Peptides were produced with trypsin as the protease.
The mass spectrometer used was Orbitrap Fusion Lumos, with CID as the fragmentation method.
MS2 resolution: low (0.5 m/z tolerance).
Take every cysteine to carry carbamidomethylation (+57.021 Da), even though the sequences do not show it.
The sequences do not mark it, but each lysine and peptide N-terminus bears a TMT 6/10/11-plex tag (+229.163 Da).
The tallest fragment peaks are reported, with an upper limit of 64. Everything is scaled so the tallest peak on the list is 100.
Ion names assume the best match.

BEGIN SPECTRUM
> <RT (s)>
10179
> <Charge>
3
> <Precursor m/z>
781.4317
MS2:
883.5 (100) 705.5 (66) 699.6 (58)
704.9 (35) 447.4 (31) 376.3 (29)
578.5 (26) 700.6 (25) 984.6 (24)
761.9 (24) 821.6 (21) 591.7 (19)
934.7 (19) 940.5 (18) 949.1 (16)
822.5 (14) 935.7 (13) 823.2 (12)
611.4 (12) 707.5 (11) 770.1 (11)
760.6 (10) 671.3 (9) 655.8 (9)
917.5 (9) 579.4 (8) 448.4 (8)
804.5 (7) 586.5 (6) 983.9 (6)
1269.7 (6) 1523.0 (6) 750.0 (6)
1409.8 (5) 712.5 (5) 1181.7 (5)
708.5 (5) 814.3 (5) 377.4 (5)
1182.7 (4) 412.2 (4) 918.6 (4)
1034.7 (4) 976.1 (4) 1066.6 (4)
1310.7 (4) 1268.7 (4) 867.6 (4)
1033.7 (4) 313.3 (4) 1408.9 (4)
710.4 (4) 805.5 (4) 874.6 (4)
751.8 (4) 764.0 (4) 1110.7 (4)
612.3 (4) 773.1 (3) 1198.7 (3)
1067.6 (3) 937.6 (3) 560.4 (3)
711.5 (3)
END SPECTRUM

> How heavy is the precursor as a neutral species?
2341.273 Da, found by subtracting 1.00728 from the m/z and multiplying the difference by 3.

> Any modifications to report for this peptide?
Nope.

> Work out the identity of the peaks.
b4 (699.6) | b11^2 (704.9) | y2 (447.4) | y1 (376.3) | y3 (578.5) | b4 iso1 (700.6) | b12^2 (761.9) | y5 (821.6) | b9^2 (591.7) | y6 (934.7) | y4 (707.5) | b10^2 (655.8) | y6-NH3 (917.5) | y3 iso1 (579.4) | y2 iso1 (448.4) | y5-NH3 (804.5) | b3 (586.5) | b9 (1181.7) | y4 iso1 (708.5) | y1 iso1 (377.4) | b9 iso1 (1182.7) | y6-NH3 iso1 (918.6) | b6 (867.6) | y7 (1033.7) | b11 (1408.9) | y5-NH3 iso1 (805.5) | b8 (1110.7) | y3-H2O (560.4)

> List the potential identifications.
{"QDLLPADQAQVLNEMAK": "99%"}

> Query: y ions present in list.
y1, y2, y3, y4, y5, y6 and y7.

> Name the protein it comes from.
Protein TMED8 (TMED8, Q6PL24), residues 96 to 112.

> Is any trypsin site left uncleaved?
Count: 0.

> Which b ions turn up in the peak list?
b3, b4, b6, b8, b9, b10, b11 and b12.